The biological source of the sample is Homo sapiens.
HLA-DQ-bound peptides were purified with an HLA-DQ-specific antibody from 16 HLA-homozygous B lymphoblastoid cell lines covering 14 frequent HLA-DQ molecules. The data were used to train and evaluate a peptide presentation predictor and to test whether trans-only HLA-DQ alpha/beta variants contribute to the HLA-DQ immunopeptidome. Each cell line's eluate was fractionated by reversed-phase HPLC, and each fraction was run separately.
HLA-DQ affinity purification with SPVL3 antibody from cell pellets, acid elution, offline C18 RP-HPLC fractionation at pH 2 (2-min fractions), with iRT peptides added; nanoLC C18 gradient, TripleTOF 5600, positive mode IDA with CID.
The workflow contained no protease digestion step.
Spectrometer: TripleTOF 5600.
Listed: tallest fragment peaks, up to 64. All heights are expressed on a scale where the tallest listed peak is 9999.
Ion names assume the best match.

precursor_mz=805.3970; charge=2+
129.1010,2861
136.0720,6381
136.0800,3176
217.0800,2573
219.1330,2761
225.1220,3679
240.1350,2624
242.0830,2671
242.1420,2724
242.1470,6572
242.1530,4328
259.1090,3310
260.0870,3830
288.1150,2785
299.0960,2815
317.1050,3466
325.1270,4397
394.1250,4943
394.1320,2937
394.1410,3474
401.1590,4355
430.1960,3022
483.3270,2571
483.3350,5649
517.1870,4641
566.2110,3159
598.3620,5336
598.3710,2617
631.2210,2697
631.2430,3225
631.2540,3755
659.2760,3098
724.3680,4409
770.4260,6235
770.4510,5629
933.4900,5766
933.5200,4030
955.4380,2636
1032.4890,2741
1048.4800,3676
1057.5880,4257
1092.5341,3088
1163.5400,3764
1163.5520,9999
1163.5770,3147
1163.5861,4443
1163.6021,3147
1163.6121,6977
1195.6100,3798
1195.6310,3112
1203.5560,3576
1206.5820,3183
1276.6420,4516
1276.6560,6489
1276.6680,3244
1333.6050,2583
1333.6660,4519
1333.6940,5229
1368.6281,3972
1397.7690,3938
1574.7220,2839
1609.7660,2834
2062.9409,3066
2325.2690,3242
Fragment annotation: 225.1220 is b2-NH3+ | 242.1470 is b2+ | 259.1090 is y3-H2O+ | 260.0870 is y3-NH3+ | 288.1150 is internal DTA | 317.1050 is y4-NH3+ | 394.1250 is internal YDD | 430.1960 is y5-NH3+ | 483.3270 is b4+ | 598.3620 is b5+ | 659.2760 is y7-H2O+ | 724.3680 is b13++ | 770.4510 is b7+ | 933.4900 is b8+ | 1163.5520 is b10+ | 1276.6420 is b11+ | 1333.6660 is b12+ | 1368.6281 is y13+ | 1609.7660 is precursor+
Peptide: LQKLDTAYDDLGNSG
ID confidence: 99%
Chemical formula: C68H108N18O27
Theoretical neutral mass: 1608.7631 Da
Precursor mass error: +10.1 ppm
Taxon: Homo sapiens
Precursor neutral mass: 1608.779 Da
Order not shown by the fragments: L1-Q2, K3-L4, T6-A7, S14-G15